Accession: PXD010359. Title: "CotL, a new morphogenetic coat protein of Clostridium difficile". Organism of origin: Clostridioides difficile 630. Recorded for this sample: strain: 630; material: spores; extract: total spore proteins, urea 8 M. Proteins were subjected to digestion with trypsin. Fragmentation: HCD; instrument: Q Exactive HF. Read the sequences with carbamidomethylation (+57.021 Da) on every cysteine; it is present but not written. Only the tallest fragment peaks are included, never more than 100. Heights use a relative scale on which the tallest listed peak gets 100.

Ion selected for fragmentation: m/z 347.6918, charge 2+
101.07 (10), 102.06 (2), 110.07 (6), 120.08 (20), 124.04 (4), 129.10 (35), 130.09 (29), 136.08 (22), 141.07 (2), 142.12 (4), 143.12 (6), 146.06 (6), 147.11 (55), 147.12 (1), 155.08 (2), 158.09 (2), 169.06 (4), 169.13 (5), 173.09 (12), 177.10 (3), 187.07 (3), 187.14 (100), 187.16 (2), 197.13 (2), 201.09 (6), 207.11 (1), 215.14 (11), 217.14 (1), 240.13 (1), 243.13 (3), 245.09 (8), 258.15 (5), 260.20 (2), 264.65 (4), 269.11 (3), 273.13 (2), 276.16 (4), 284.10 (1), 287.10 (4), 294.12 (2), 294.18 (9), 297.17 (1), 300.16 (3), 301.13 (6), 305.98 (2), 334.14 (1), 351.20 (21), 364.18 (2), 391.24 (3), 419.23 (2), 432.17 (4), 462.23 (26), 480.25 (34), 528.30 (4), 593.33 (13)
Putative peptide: TLGFIGS - more likely than not, 70%
Measured neutral mass: 693.369 Da
Explained peaks: imm. F at 120.08, a2 at 187.14, b2-H2O at 197.13, b2 at 215.14, y3-H2O at 258.15, y3 at 276.16, a4 at 391.24, b4 at 419.23, y5-H2O at 462.23, y5 at 480.25, y6 at 593.33